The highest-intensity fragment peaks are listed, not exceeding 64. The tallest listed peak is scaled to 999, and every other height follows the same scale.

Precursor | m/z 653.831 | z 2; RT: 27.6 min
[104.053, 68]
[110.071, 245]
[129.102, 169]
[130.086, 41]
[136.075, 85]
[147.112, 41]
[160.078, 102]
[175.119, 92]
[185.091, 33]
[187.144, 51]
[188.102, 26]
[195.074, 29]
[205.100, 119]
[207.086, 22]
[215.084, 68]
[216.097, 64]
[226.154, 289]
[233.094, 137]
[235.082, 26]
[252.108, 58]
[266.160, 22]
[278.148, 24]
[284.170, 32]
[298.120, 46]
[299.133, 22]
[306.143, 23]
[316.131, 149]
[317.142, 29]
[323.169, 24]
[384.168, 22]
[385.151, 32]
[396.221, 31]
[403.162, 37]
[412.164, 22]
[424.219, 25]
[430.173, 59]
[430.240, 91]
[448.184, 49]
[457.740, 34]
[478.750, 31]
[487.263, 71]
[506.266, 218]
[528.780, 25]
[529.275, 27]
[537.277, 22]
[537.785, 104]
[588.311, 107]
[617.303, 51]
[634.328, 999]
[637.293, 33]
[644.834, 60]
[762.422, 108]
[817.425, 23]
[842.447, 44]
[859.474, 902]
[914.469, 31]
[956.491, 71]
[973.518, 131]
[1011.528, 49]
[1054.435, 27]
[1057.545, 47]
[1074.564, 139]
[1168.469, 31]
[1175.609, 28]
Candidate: MTTNPKPAYQR
Assignment confidence: 0.99
Theoretical neutral mass: 1305.6500 Da; Intensity explained: 72%; Cleavages seen: 8 of 10; Source protein: Uridylate kinase (pyrH, Q9KPV4); Protein's organism: Vibrio cholerae; Measured neutral mass: 1305.647 Da; Order not shown by the fragments: A8-Q10
Assignments:
| m/z | ion |
|---|---|
| 104.053 | M immonium |
| 136.075 | Y immonium |
| 175.119 | y1 |
| 188.102 | internal TN-CO |
| 205.100 | a2 |
| 215.084 | b2-H2O |
| 216.097 | internal TN |
| 226.154 | internal PK |
| 233.094 | b2 |
| 299.133 | internal TTN-H2O |
| 306.143 | a3 |
| 316.131 | b3-H2O |
| 317.142 | internal TTN |
| 430.173 | b4-H2O |
| 430.240 | y7(2+) |
| 448.184 | b4 |
| 478.750 | y8-NH3(2+) |
| 487.263 | y8(2+) |
| 528.780 | y9-H2O(2+) |
| 529.275 | y9-NH3(2+) |
| 537.277 | y4 |
| 537.785 | y9(2+) |
| 588.311 | y10(2+) |
| 617.303 | y5-NH3 |
| 634.328 | y5 |
| 762.422 | y6 |
| 842.447 | y7-NH3 |
| 859.474 | y7 |
| 956.491 | y8-NH3 |
| 973.518 | y8 |
| 1057.545 | y9-NH3 |
| 1074.564 | y9 |
| 1175.609 | y10 |

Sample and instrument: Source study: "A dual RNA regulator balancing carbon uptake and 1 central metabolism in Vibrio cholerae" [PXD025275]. organism=Vibrio cholerae O1 biovar El Tor str. N16961. Sample conditions: material: cell lysate immunoprecipitate; genotype: wild type with SPA-tagged vcdP over-expression plasmid; treatment: anti-FLAG pull-down; medium: LB; time: mid-log phase. Proteins were digested with trypsin. The fragmentation method was HCD, and the measurements were made on Q Exactive Plus.